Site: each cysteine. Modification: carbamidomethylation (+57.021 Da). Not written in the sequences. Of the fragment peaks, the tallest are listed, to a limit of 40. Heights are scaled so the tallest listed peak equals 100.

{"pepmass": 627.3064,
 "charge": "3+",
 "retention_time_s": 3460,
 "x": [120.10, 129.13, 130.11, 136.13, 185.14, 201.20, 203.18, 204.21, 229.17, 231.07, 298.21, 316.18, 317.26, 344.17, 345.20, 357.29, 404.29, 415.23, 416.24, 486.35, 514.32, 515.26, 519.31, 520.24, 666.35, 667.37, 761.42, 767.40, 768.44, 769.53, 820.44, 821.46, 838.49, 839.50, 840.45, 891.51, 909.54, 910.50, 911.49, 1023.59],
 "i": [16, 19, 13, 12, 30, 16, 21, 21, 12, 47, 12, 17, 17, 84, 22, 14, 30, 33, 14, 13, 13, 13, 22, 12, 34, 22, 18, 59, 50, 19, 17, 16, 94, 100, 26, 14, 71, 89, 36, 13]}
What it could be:
* TPSYQWQDITDSTPLK: fairly confident
PTMs: none
Calculated mass: 1878.9000 Da
Share of listed intensity explained: 7%
Cleavages seen: 3 of 15
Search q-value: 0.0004
Fragment annotation: 129.13 is y1-H2O, 136.13 is Y immonium, 357.29 is y3, 486.35 is y9-H2O^2+, 761.42 is y7, 891.51 is b7

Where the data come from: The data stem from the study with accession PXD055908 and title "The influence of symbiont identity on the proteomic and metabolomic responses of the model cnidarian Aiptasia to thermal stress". Sample: Exaiptasia diaphana. The sample: material: host tissue fraction (symbionts removed). The digesting enzyme was trypsin. Precursors were fragmented using HCD; instrument: Orbitrap Fusion Lumos. MS2 resolution: low (0.5 m/z tolerance).